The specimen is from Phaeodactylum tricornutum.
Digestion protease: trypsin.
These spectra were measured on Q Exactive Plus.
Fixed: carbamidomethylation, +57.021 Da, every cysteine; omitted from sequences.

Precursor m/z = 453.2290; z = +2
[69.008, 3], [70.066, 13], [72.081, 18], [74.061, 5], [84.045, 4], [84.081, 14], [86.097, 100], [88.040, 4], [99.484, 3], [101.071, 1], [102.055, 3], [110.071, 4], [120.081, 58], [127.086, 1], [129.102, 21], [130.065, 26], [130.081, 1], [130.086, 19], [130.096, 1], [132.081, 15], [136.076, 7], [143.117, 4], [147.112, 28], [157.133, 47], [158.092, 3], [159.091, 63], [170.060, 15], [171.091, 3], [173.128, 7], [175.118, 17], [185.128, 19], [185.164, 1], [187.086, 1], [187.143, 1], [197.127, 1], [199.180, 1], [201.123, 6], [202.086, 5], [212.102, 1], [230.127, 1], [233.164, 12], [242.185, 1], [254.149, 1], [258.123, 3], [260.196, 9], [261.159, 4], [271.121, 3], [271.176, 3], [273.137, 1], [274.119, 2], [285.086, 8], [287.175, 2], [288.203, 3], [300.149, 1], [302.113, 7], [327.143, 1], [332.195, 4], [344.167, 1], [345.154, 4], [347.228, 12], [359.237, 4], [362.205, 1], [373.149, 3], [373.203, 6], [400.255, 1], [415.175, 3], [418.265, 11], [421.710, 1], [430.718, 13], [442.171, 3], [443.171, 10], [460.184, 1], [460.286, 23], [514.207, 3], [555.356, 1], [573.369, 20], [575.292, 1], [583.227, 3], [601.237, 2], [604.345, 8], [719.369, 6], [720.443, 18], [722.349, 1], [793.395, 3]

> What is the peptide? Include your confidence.
1. WDWASLK, probability 0.99

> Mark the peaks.
84.08 imm. K-NH3
86.10 imm. L/I
88.04 imm. D
129.10 y1-H2O
130.09 y1-NH3
147.11 y1
159.09 imm. W
201.12 y4-NH3++
242.19 y2-H2O
260.20 y2
274.12 a2
302.11 b2
327.14 internal WAS-H2O
345.15 internal WAS
347.23 y3
373.15 internal DWA
400.26 y4-H2O
418.27 y4
460.18 internal DWAS
604.35 y5
719.37 y6
Probable co-eluting peptide: ALFLTALR/2 at m/z 452.78, with y1 175.12, b2 185.13, y2 288.20, b3 332.20, y3 359.24, y4 460.29, y5 573.37, y6 720.44